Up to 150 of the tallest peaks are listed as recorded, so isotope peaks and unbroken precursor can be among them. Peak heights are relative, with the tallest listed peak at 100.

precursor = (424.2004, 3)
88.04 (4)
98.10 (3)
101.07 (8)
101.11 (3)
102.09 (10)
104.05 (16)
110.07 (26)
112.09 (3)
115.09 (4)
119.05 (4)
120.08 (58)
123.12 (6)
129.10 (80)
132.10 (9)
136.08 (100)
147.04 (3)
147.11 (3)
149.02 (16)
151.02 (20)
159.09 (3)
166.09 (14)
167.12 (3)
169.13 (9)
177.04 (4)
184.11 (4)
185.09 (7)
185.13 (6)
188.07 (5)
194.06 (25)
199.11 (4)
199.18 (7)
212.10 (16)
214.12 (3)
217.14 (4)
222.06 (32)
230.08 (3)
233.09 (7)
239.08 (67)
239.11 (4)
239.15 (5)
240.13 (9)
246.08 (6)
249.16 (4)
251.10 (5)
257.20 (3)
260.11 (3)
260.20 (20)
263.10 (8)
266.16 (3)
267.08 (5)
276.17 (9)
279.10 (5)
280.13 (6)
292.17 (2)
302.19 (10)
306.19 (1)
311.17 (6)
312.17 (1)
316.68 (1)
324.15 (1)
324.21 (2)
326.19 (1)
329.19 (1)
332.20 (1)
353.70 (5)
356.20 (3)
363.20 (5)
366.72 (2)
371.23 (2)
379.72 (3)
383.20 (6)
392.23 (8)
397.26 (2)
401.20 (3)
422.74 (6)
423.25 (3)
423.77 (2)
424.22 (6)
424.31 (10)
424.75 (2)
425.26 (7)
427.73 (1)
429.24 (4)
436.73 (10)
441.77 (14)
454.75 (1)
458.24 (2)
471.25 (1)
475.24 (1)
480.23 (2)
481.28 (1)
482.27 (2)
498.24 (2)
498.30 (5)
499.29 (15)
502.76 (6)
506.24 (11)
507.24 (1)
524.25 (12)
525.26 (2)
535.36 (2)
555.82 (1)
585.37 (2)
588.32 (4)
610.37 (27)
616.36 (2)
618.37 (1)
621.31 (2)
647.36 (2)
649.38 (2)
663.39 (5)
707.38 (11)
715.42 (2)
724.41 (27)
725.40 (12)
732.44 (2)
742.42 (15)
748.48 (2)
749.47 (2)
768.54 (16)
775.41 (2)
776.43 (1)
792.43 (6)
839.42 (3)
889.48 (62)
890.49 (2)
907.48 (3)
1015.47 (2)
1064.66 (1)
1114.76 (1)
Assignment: CYDPERVKNF [99%]
PTMs: none
Share of listed intensity explained: 38%
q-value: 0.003
Interpreted peaks: 88.04 imm D, 101.11 imm K, 112.09 imm R-NH3, 120.08 imm F, 136.08 imm Y, 166.09 y1, 239.08 a2, 263.10 y2-NH3, 267.08 b2, 280.13 y2, 332.20 y5^2, 383.20 PER internal, 436.73 y7-NH3^2, 482.27 PERV internal, 502.76 y8^2, 610.37 PERVK internal, 663.39 y5, 724.41 PERVKN internal, 775.41 y6-NH3, 792.43 y6, 889.48 y7

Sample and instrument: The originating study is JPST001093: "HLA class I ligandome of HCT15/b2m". Organism of origin: Homo sapiens. The peptides were measured without protease digestion. Spectra were acquired on Q Exactive.